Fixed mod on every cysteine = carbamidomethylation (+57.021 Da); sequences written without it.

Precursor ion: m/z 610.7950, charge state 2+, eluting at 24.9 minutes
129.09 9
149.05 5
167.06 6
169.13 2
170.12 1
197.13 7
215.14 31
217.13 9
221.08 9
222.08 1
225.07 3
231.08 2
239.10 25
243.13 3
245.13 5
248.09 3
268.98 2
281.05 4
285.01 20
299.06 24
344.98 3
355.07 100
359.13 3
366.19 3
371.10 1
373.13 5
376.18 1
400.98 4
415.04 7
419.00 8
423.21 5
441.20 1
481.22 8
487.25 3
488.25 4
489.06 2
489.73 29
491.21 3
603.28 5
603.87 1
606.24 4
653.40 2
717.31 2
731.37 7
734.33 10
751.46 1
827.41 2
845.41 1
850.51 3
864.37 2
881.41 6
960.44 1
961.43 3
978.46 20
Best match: EIPFKDDKND (confidence 0.99)
Mods: none
Monoisotopic mass: 1219.5721 Da
Mass error: +2.8 ppm
From protein: CcoQ, cytochrome c oxidase, cbb3-type, CcoQ subunit (ccoQ, Q57EZ9)
Residues: 43-52
Species: Brucella abortus
Order not fixed by the main ion series: E1-I2, N9-D10
Explained peaks: a2 = 215.14 | b2 = 243.13 | y2 = 248.09 | y3 = 376.18 | b7²⁺ = 423.21 | y7²⁺ = 441.20 | y8-NH3²⁺ = 481.22 | b4 = 487.25 | internal PFKD = 488.25 | y8²⁺ = 489.73 | y4 = 491.21 | internal PFKDD = 603.28 | y5 = 606.24 | y6-NH3 = 717.31 | internal PFKDDK = 731.37 | y6 = 734.33 | b7 = 845.41 | y7-NH3 = 864.37 | y7 = 881.41 | y8-H2O = 960.44 | y8-NH3 = 961.43 | y8 = 978.46

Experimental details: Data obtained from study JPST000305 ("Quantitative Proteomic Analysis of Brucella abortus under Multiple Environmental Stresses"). The sample was prepared from Brucella abortus. The sample: strain: 104-M; material: cells. Peptides were produced with trypsin as the protease. Source instrument: Q Exactive.